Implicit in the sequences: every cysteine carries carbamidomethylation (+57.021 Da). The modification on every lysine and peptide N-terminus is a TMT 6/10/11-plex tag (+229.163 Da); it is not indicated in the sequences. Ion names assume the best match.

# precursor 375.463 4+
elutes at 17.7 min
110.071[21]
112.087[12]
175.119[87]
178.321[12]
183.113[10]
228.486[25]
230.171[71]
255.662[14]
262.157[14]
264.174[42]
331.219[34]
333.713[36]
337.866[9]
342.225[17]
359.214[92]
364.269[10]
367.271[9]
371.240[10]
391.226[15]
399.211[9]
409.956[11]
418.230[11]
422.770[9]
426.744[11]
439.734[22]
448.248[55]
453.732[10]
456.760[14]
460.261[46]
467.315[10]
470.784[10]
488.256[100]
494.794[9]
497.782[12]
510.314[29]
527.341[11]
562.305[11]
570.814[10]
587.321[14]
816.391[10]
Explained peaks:
m/z 175.119: y1 +R
m/z 331.219: y2 +R
m/z 527.341: y4 +PV
m/z 264.174: y4²⁺
m/z 342.225: y5²⁺ +R
m/z 228.486: y5³⁺
m/z 456.760: y7²⁺ +ND
m/z 337.866: y8³⁺ +V
m/z 570.814: y9²⁺ +E
m/z 359.214: b1 +E
m/z 488.256: b2 +E
m/z 587.321: b3 +V
m/z 816.391: b5 +ND
m/z 510.314: y4-NH3
m/z 255.662: y4-NH3²⁺
m/z 333.713: y5-NH3²⁺
m/z 391.226: y6-NH3²⁺
m/z 448.248: y7-NH3²⁺
m/z 497.782: y8-NH3²⁺
m/z 562.305: y9-NH3²⁺
m/z 460.261: a2
m/z 112.087: imm R-NH3
m/z 230.171: tag ion
What it could be:
* EEVNDRPVRR | very high, 99%
Modified residues: only the fixed ones; Theoretical neutral mass: 1497.8215 Da; Share of listed intensity explained: 80%; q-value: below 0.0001; Source protein: Protein PRRC2C (PRRC2C, Q9Y520); Organism: Homo sapiens; Observed mass: 1497.823 Da

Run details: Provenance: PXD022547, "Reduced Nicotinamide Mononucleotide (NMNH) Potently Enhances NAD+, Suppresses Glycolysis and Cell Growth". The analysed material came from Homo sapiens. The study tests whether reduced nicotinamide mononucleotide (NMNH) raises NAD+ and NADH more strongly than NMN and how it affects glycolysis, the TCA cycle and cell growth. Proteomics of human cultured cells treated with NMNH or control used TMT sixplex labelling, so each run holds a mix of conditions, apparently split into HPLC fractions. Conditions of this sample: material: cultured cells. The proteins were cleaved with trypsin. The measurements used Orbitrap Fusion Lumos as the mass spectrometer and HCD for fragmentation.